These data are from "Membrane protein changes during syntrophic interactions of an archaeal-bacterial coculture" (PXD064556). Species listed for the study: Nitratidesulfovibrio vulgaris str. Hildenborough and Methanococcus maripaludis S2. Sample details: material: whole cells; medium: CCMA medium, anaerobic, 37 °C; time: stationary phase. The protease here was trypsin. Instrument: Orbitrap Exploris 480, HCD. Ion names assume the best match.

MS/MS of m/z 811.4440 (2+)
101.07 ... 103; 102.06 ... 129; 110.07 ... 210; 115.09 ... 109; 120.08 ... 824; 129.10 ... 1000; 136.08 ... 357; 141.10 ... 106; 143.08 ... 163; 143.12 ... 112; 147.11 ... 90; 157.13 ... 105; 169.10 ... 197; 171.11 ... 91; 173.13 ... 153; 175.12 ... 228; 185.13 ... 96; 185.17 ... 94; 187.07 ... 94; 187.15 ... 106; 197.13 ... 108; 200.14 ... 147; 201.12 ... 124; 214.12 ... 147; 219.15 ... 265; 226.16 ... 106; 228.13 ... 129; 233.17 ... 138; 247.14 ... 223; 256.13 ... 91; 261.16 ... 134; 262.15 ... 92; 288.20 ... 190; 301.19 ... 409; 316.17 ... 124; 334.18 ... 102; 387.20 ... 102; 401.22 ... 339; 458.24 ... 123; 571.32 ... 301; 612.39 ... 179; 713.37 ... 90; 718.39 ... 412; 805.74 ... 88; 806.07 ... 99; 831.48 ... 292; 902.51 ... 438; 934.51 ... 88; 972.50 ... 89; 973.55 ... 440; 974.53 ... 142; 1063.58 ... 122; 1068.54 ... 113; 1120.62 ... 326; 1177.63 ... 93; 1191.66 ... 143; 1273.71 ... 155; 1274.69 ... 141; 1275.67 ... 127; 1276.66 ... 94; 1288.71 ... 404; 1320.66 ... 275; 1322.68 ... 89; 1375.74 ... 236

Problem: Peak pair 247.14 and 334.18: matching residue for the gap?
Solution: Delta = 87.04; match: serine (S) (residue mass 87.03).

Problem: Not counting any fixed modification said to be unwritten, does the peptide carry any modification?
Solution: No, nothing to report.

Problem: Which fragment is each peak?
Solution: {"175.12": "y1", "401.22": "y3", "571.32": "y5", "718.39": "y6", "831.48": "y7", "902.51": "y8", "973.55": "y9", "1120.62": "y10", "1191.66": "y11", "1288.71": "y12", "1375.74": "y13", "247.14": "b2", "334.18": "b3", "316.17": "b3-H2O", "219.15": "a2", "115.09": "int(AA-CO)", "141.10": "int(PA-CO)", "143.08": "int(AA)", "143.12": "int(GI-CO)", "157.13": "int(AL-CO)", "169.10": "int(PA)", "171.11": "int(GI)", "185.13": "int(AL)", "233.17": "int(LF-CO)", "256.13": "int(SPA)", "261.16": "int(LF)", "102.06": "imm(E)", "120.08": "imm(F)"}

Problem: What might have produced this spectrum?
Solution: FVSPAFAALFGIPER, confident